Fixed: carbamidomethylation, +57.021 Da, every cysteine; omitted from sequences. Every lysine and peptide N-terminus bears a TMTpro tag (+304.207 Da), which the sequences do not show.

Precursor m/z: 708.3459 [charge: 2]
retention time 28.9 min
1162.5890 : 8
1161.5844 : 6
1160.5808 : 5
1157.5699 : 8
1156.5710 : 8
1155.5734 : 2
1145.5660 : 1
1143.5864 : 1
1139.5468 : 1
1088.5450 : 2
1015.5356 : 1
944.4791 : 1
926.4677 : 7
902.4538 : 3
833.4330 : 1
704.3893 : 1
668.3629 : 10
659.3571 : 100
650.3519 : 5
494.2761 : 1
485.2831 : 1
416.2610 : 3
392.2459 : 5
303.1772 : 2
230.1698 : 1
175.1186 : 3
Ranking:
1. SPSQES(ph)IGAR (secure)
Calculated mass: 1414.6778 Da
Error: -0.4 ppm
Matched intensity: 68%
Bond coverage: 6 of 9
From protein: Caskin-2 (CASKIN2, Q8WXE0)
Residues: 695-704
Order taken from the database: P2-Q4, G8-A9
Matched peaks: y_1 = 175.12; y_3 = 303.18; y_4 = 416.26; b_1 = 392.25; b_4 = 704.39; b_5 = 833.43; y_5-H3PO4 = 485.28; y_9-H3PO4 = 926.47; b_6-H3PO4 = 902.45; b_7-H3PO4 = 1015.54; b_9-H3PO4 = 1143.59; p-H3PO4^2+ = 659.36

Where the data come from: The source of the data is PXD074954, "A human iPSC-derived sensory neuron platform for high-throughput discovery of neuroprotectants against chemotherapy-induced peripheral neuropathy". Origin (species): Homo sapiens. Conditions of this sample: run type: fraction series; extract: Fe-NTA phosphopeptide enrichment; fraction: 19. The digest was prepared with trypsin. Fragmentation was carried out by HCD, with Orbitrap Ascend as the instrument.